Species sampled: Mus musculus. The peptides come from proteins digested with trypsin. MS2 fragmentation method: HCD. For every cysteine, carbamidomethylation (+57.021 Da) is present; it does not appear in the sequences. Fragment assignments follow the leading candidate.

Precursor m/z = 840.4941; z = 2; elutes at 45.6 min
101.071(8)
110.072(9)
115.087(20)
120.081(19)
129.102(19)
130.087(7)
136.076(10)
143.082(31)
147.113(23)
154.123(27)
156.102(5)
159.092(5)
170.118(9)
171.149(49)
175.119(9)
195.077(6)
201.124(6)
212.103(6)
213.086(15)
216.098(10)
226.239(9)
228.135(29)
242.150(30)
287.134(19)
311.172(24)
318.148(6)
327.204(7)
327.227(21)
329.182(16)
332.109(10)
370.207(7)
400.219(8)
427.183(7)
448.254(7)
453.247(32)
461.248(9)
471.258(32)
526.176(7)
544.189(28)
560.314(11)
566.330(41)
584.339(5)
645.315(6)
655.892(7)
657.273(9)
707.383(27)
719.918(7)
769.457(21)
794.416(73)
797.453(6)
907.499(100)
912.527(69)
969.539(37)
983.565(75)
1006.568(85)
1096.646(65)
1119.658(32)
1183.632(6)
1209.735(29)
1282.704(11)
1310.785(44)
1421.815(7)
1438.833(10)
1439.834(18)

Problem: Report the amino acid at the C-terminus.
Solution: K, that is, lysine.

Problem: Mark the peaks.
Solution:
983.565 → y9
912.527 → y8
1096.646 → y10
1310.785 → y12
566.330 → b5-H2O
471.258 → b4
453.247 → b4-H2O
143.082 → b1
242.150 → b2
1209.735 → y11
228.135 → internal-VQ
311.172 → internal-VQT-H2O
147.113 → y1
769.457 → y14 2+
115.087 → a1
129.102 → y1-H2O
329.182 → internal-VQT
1438.833 → y13
216.098 → internal-QS
101.071 → immonium Q
130.087 → y1-NH3
370.207 → b3
655.892 → y12 2+
448.254 → y8-NH3 2+
1421.815 → y13-NH3
719.918 → y13 2+
797.453 → y7-H2O
584.339 → b5

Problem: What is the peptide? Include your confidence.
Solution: (carb)-VVQTLLAPRPLQSSK
Probability: 0.85

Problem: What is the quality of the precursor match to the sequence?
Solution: The calculated m/z is 840.4938, so the error is +0.4 ppm.